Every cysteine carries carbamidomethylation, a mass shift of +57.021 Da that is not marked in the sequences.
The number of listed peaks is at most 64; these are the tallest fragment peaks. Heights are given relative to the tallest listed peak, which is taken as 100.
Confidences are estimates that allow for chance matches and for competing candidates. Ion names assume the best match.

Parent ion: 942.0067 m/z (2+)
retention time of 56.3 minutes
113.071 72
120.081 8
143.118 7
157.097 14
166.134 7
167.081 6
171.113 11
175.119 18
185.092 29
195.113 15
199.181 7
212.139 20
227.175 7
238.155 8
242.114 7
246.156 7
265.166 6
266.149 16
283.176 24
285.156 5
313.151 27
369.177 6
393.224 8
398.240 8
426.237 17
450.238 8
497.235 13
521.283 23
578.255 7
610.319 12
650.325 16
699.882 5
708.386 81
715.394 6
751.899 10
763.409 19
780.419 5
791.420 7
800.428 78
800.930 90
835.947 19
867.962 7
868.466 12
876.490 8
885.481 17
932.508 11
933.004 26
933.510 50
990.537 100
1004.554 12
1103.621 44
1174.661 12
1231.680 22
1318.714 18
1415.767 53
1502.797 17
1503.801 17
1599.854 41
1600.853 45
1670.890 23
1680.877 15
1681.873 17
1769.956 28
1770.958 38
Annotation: 175.119 -> y_1; 246.156 -> y_2; 393.224 -> y_3; 521.283 -> y_4; 650.325 -> y_5; 763.409 -> y_6; 876.490 -> y_7; 933.510 -> y_8; 990.537 -> y_9; 1103.621 -> y_10; 1174.661 -> y_11; 1231.680 -> y_12; 1318.714 -> y_13; 1415.767 -> y_14; 708.386 -> y_14 2+; 1502.797 -> y_15; 751.899 -> y_15 2+; 1599.854 -> y_16; 800.428 -> y_16 2+; 1670.890 -> y_17; 835.947 -> y_17 2+; 1769.956 -> y_18; 885.481 -> y_18 2+; 791.420 -> y_16-H2O 2+; 195.113 -> b_2-H2O; 266.149 -> b_3-H2O; 450.238 -> b_5-H2O; 933.004 -> parent-H2O 2+; 143.118 -> internal VA-CO; 157.097 -> internal PS-CO; 167.081 -> internal PS-H2O; 171.113 -> internal VA; 185.092 -> internal PS; 199.181 -> internal LL-CO; 227.175 -> internal LL; 242.114 -> internal PSG; 313.151 -> internal PSGA; 369.177 -> internal PSPS; 426.237 -> internal PSGAI; 497.235 -> internal PSPSGA; 120.081 -> imm F; 800.930 -> y_16 2+ isotope; 1503.801 -> y_15 isotope; 1600.853 -> y_16 isotope; 1770.958 -> y_18 isotope
Best hit: [Acetyl]-AVAPSPSGAIGGLLEQFAR
Certainty: 0.99
Modified residues: acetylation on the N-terminus
Chemical formula: C84H135N23O26
Calculated mass: 1881.9949 Da
Matched intensity: 81%
Bond coverage: 18 of 18
Protein: Phosphatidylinositol-3,5-bisphosphate 3-phosphatase MTMR14 (MTMR14, Q8NCE2)
Residues: 620-638
Residues whose order the peaks leave open: none

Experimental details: Source organism: Homo sapiens. Enzyme: trypsin. Fragmentation technique: HCD.